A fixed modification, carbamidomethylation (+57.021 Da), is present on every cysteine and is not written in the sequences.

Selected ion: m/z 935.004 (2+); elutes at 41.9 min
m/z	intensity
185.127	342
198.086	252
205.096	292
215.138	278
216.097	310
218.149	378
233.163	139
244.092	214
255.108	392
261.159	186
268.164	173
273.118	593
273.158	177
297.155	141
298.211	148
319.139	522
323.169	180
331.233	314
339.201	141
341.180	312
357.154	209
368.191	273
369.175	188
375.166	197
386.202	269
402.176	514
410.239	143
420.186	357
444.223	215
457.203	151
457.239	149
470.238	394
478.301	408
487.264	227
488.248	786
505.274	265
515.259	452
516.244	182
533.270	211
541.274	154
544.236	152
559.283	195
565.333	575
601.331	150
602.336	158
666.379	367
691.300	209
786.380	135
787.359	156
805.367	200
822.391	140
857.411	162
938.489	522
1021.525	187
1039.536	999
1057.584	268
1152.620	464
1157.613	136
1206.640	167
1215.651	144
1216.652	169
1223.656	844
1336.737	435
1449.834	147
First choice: FGNTLIAITGNTTSFLAK (high, 99%)
Modified residues: none
Calculated mass: 1868.0044 Da
Share of listed intensity explained: 63%
Observed mass: 1867.993 Da
Annotated peaks: y(2)+ (218.149); y(3)+ (331.233); y(4)+ (478.301); y(5)+ (565.333); y(6)+ (666.379); y(9)+ (938.489); y(10)+ (1039.536); y(11)+ (1152.620); y(12)+ (1223.656); y(13)+ (1336.737); y(14)+ (1449.834); b(2)+ (205.096); b(3)+ (319.139); b(4)+ (420.186); b(5)+ (533.270); y(10)-H2O+ (1021.525); y(12)-NH3+ (1206.640); b(4)-H2O+ (402.176); b(5)-H2O+ (515.259); b(5)-NH3+ (516.244); a(5)+ (505.274); internal IA (185.127); internal NT-H2O (198.086); internal TL (215.138); internal NT (216.097); internal FL-CO (233.163); internal GNT-H2O (255.108); internal FL (261.159); internal GNT (273.118); internal LIA (298.211); internal GNTL (386.202)

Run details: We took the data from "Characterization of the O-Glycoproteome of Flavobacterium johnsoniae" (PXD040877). Taxonomy: Flavobacterium johnsoniae UW101. Conditions of this sample: strain: UW101; material: soluble fraction; extract: SDS-PAGE gel bands, trypsin digest. Protein cleavage by trypsin. Spectra from Orbitrap Fusion Lumos.